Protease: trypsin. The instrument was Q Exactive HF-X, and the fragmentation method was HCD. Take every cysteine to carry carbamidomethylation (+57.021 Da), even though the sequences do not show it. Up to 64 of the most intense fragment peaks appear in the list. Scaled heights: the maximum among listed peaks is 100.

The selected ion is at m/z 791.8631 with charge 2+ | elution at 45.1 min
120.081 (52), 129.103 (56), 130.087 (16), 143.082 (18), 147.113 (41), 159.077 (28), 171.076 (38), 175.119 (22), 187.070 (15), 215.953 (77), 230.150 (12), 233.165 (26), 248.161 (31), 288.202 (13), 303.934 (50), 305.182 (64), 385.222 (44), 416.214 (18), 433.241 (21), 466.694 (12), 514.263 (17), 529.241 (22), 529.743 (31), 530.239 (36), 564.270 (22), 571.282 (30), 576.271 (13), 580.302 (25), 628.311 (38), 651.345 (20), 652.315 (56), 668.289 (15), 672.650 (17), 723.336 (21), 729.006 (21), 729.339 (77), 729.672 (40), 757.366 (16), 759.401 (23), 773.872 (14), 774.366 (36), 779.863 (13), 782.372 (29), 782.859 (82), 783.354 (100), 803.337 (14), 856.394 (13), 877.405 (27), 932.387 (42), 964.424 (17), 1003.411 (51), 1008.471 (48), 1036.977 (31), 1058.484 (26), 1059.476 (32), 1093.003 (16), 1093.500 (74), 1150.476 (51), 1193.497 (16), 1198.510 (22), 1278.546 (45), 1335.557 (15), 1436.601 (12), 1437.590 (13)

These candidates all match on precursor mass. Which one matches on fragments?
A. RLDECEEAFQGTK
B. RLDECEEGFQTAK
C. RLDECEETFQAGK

A, sequence RLDECEEAFQGTK. Number of matched b and y ions: 18 for A, 9 for B and 9 for C.

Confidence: 99%
Matched peaks:
imm F 120.081
y(1)-H2O 129.103
y(1)-NH3 130.087
y(1) 147.113
int. GT 159.077
y(2)-H2O 230.150
y(2) 248.161
y(3) 305.182
b(3) 385.222
y(4)-NH3 416.214
y(4) 433.241
b(7)^2 466.694
b(4) 514.263
y(5) 580.302
y(6) 651.345
b(11)^2 668.289
parent-H2O^2 782.859
parent-NH3^2 783.354
b(6) 803.337
b(7) 932.387
b(8) 1003.411
b(9) 1150.476
y(10) 1198.510
b(10) 1278.546
b(11) 1335.557
b(12) 1436.601